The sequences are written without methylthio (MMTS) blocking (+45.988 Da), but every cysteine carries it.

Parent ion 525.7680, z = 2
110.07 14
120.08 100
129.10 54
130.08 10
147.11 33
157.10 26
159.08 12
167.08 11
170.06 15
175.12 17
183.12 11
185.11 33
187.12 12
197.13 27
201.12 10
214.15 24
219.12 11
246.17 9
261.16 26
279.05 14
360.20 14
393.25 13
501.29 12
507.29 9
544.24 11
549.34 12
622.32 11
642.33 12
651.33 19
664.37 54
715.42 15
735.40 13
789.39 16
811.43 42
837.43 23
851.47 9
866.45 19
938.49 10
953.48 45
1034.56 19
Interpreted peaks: y1 = 147.11; y2 = 261.16; y4 = 507.29; y5 = 622.32; y6 = 735.40; y7 = 866.45; y8 = 953.48; b5 = 544.24; b2-H2O = 167.08; immonium F = 120.08
Sequence: PSMLDFVNK
Confidence in the match: firm
Could also be: none close
Monoisotopic mass: 1049.5216 Da | Precursor error: -0.1 ppm | Matched intensity: 33% | Cleavages seen: 7 of 8 | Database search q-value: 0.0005 | Observed mass: 1049.521 Da

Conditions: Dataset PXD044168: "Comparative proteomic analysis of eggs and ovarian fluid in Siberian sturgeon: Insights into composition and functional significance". Taxonomy: Acipenser baerii. Proteins were cut into peptides with trypsin. Acquisition instrument: Orbitrap Exploris 480.